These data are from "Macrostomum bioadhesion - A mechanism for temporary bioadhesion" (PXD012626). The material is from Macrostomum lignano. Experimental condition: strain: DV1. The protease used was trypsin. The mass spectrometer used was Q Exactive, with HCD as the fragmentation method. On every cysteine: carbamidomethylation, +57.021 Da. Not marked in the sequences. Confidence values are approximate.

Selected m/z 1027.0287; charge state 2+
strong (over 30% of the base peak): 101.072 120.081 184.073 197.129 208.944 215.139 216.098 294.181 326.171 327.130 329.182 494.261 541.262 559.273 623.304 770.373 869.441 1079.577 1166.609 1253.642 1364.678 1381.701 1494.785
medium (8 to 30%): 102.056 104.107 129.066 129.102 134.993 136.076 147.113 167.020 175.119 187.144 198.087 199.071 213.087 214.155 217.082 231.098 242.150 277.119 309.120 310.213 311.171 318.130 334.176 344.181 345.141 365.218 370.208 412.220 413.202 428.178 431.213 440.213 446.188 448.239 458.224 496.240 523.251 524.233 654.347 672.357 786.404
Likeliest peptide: LTESQLQSSPIVFEEAFK (0.99)
Modifications: none; Elemental formula: C93H145N21O31; Monoisotopic mass: 2052.0415 Da; Explained intensity: 81%; Backbone bonds with an ion: 15 of 17; Measured neutral mass: 2052.043 Da; Order taken from the database: L1-T2, P10-I11
Annotation: 1079.577 = y(9), 1253.642 = y(11), 770.373 = y(6), 197.129 = b(2)-H2O, 216.098 = SQ internal, 326.171 = b(3)-H2O, 1381.701 = y(12), 1166.609 = y(10), 327.130 = ESQ-H2O internal, 559.273 = b(5), 1494.785 = y(13), 215.139 = b(2), 869.441 = y(7), 1364.678 = y(12)-NH3, 541.262 = b(5)-H2O, 494.261 = y(4), 623.304 = y(5), 329.182 = SQL internal, 120.081 = imm. F, 101.072 = imm. Q, 294.181 = y(2), 231.098 = TE internal, 365.218 = y(3), 129.102 = y(1)-H2O, 345.141 = ESQ internal, 242.150 = QL internal, 147.113 = y(1), 672.357 = b(6), 187.144 = a(2), 413.202 = b(4)-H2O, 199.071 = ES-H2O internal, 102.056 = imm. E, 654.347 = b(6)-H2O, 344.181 = b(3), 431.213 = b(4), 310.213 = PIV internal, 311.171 = SQL-H2O internal, 318.130 = TES internal, 446.188 = TESQ internal, 214.155 = QL-CO internal, 370.208 = QLQ internal, 198.087 = SQ-H2O internal, 213.087 = TE-H2O internal, 458.224 = ESQL internal, 277.119 = FE internal, 217.082 = ES internal